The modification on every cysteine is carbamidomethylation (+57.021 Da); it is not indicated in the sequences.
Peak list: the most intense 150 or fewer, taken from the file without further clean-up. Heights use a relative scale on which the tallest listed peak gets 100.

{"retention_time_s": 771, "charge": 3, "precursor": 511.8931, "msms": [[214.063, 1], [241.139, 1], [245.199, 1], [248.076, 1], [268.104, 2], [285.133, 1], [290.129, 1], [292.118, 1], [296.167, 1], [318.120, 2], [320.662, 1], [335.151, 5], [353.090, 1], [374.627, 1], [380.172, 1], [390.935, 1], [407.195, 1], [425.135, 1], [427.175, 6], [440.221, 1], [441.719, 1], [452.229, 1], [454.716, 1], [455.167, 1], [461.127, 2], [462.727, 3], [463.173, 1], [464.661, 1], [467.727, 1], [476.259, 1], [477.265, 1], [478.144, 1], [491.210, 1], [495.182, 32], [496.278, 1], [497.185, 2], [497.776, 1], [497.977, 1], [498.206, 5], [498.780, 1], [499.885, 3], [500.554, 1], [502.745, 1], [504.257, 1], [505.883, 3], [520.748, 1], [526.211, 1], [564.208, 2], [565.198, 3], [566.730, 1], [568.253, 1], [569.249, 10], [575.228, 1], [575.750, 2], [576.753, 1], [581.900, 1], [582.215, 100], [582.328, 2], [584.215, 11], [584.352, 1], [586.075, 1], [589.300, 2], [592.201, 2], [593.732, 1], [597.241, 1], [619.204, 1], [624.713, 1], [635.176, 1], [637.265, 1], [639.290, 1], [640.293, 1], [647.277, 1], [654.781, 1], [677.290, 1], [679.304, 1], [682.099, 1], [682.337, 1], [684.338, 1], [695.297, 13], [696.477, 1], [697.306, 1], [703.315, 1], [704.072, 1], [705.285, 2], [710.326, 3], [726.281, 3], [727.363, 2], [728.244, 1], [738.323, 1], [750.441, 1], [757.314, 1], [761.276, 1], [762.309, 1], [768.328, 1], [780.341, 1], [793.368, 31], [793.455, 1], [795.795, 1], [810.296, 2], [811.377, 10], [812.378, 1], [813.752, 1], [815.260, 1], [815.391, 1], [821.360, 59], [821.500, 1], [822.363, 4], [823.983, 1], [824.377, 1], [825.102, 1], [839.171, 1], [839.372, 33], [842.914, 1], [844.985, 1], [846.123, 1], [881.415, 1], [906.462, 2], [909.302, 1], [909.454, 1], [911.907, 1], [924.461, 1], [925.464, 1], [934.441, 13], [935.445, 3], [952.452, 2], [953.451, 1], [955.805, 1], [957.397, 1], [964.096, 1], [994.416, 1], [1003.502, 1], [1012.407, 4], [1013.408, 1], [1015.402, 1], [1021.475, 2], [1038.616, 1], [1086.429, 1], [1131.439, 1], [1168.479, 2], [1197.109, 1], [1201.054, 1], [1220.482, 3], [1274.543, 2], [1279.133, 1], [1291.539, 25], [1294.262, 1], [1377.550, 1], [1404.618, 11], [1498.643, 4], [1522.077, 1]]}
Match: ELAAHD[Dehydrated]GYLSCCR (0.85)
PTMs: dehydration on D6
Chemical formula: C63H96N20O21S2
Theoretical neutral mass: 1532.6500 Da
Explained intensity: 67%
Backbone bonds with an ion: 9 of 12
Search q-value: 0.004
What each peak is:
m/z 318.120: y2-NH3
m/z 335.151: y2
m/z 455.167: int. HD[Dehydrated]GY
m/z 467.727: b9-H2O++
m/z 495.182: y3
m/z 504.257: b5-H2O
m/z 505.883: parent-H2O+++
m/z 564.208: y4-H2O
m/z 575.228: y9++
m/z 582.215: y4
m/z 637.265: y11-H2O++
m/z 677.290: y5-H2O
m/z 695.297: y5
m/z 811.377: a8
m/z 812.378: a8 M+1
m/z 821.360: b8-H2O
m/z 822.363: b8-H2O M+1
m/z 839.372: b8
m/z 924.461: a9
m/z 925.464: a9 M+1
m/z 934.441: b9-H2O
m/z 935.445: b9-H2O M+1
m/z 952.452: b9
m/z 953.451: b9 M+1
m/z 1012.407: y8
m/z 1013.408: y8 M+1
m/z 1021.475: b10-H2O
m/z 1131.439: y9-H2O
m/z 1220.482: y10
m/z 1291.539: y11
m/z 1404.618: y12

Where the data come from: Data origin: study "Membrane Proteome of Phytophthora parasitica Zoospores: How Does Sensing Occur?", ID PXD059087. Biological source: Phytophthora nicotianae. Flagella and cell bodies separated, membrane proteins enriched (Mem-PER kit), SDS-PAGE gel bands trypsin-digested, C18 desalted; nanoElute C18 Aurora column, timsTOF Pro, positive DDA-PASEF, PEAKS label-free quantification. Sample conditions: material: zoospore flagella membrane fraction; time: zoospore stage; medium: V8 liquid medium, then 2% water agar for 7 days, zoospores released in water; extract: membrane-enriched (Mem-PER), SDS-PAGE gel band in-gel tryptic digest. Digestion protease: trypsin. The instrument used was timsTOF Pro.